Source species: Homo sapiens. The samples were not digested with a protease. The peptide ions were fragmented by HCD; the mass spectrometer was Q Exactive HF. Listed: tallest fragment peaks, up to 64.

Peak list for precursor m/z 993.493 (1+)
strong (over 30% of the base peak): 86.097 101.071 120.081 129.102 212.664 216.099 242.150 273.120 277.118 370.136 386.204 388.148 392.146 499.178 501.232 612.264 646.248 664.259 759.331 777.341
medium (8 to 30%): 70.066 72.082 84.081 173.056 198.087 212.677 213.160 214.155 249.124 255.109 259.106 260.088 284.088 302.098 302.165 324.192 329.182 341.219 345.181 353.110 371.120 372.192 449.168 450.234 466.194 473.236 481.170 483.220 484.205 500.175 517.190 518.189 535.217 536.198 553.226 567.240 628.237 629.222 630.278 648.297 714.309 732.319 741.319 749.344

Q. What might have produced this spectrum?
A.
1. FEDGSQLVV (confidence 0.99)

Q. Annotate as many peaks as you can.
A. immonium F (120.081) | b(2) (277.118) | internal-GSQ (273.120) | internal-DGSQ (388.148) | b(7) (777.341) | b(3) (392.146) | immonium Q (101.071) | internal-GSQL (386.204) | b(6)-H2O (646.248) | b(6) (664.259) | immonium L/I (86.097) | b(7)-H2O (759.331) | b(5)-H2O (518.189) | immonium V (72.082) | b(4) (449.168) | a(2) (249.124) | internal-SQL (329.182) | internal-QLV (341.219) | b(5) (536.198) | internal-GSQ-H2O (255.109) | a(7) (749.344) | internal-EDG (302.098) | internal-DGS (260.088) | internal-EDG-H2O (284.088)

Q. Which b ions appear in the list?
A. b2, b3, b4, b5, b6 and b7.